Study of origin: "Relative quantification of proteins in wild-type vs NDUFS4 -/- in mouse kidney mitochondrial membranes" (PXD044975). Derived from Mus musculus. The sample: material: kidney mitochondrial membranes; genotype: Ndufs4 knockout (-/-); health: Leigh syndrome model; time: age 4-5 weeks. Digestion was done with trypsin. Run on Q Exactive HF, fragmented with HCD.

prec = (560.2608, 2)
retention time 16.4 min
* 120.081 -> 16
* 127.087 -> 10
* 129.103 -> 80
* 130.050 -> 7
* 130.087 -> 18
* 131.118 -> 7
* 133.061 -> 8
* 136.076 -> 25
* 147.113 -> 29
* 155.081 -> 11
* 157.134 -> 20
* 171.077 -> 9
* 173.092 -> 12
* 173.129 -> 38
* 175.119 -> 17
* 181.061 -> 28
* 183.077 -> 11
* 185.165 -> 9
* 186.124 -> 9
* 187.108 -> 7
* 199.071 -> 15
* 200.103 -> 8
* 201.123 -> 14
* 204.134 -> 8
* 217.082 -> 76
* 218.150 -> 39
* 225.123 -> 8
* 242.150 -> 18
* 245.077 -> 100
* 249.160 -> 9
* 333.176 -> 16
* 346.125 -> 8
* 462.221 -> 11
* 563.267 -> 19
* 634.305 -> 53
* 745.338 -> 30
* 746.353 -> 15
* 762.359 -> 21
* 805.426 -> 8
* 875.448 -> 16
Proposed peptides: {"DELQATEDAK": "confident"}
Mods: none | Molecular formula: C45H74N12O21 | Calculated monoisotopic mass: 1118.5091 Da | Intensity explained: 67% | Cleavages seen: 8 of 9 | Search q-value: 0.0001 | Neutral mass: 1118.507 Da | Residues whose order the peaks leave open: D1-E2
Matched peaks: y1+ = 147.113; y2+ = 218.150; y3+ = 333.176; y4+ = 462.221; y5+ = 563.267; y6+ = 634.305; y7+ = 762.359; y8+ = 875.448; b2+ = 245.077; y1-H2O+ = 129.103; y1-NH3+ = 130.087; y2-NH3+ = 201.123; y7-NH3+ = 745.338; a2+ = 217.082; internal AT-H2O = 155.081; internal AT = 173.092; internal QA = 200.103; internal LQ = 242.150; internal TED = 346.125